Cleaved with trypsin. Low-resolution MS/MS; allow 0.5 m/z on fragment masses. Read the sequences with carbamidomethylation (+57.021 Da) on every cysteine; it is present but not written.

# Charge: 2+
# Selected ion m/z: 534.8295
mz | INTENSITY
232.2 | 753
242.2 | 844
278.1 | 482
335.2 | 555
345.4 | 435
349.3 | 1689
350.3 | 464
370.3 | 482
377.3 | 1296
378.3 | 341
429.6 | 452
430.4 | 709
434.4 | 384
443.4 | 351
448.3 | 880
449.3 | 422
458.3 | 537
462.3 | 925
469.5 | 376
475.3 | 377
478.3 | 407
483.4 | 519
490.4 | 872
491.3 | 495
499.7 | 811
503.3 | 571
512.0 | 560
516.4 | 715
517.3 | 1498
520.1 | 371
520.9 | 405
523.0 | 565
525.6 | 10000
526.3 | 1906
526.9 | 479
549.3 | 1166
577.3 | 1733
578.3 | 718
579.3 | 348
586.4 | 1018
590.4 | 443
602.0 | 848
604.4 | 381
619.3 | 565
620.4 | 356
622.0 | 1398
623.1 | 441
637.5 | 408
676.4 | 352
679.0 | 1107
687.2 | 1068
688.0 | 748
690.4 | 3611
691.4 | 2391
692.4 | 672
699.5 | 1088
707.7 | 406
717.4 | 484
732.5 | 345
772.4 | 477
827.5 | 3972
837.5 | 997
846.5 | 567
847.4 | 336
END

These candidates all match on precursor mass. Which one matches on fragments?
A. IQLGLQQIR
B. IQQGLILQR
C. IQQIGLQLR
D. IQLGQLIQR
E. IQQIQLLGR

Option E: IQQIQLLGR.

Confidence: very high, 99%
Labelled peaks: 232.2 y2 | 242.2 b2 | 370.3 b3 | 458.3 y4 | 483.4 b4 | 525.6 precursor-H2O^2 | 586.4 y5 | 699.5 y6 | 827.5 y7 | 837.5 b7